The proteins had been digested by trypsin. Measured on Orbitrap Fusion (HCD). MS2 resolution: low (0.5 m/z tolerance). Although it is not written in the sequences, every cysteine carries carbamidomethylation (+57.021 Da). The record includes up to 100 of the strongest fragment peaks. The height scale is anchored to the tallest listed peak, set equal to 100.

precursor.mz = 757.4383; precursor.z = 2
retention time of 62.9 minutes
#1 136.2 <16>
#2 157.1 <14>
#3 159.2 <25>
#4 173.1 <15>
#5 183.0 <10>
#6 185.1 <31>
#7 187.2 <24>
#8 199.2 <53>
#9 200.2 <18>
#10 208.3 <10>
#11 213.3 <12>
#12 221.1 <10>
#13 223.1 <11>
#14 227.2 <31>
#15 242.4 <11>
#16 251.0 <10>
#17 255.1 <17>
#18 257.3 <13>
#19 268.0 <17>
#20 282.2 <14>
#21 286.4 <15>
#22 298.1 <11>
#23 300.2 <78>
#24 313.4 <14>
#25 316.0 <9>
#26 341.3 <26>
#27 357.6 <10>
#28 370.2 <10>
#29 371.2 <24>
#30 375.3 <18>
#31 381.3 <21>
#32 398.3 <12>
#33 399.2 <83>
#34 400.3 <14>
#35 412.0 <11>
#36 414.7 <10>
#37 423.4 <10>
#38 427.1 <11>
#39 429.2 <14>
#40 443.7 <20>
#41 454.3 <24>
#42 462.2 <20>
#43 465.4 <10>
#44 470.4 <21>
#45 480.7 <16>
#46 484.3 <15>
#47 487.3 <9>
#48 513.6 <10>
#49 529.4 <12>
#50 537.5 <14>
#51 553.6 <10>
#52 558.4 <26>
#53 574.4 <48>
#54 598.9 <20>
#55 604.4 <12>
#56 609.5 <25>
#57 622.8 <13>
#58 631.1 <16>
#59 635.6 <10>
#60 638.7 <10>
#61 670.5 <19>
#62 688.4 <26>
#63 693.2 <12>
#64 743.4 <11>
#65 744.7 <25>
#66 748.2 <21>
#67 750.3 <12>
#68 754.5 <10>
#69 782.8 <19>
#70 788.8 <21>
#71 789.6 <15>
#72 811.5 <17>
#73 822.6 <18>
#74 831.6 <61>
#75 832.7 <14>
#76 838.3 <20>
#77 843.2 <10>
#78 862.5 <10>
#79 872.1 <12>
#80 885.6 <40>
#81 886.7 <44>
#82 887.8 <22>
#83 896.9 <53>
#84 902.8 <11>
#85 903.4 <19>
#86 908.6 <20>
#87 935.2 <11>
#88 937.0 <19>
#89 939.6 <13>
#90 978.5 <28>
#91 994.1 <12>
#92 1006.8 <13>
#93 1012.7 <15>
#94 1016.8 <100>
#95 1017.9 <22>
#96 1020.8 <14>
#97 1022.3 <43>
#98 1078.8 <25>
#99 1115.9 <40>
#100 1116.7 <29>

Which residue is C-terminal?
The residue is arginine (R).

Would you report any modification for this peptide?
Negative.

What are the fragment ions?
375.3: y3 +TVR; 574.4: y6 +GAA; 744.7: y8 +GL; 831.6: y9 +S; 1016.8: y12 +GGA; 1115.9: y13 +V; 187.2: b2 +SV; 300.2: b3 +L; 399.2: b4 +V; 257.3: y2-NH3; 381.3: b4-H2O; 537.5: b6-H2O; 159.2: a2; 470.4: a5; 400.3: b4 M+1; 832.7: y9 M+1; 1017.9: y12 M+1

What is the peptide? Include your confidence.
SVLVVGGASGLGAATVR
Posterior probability: 0.99

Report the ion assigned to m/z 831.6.
The peak at m/z 831.6 belongs to y9, i.e. the last 9 residues (SGLGAATVR), charge 1+.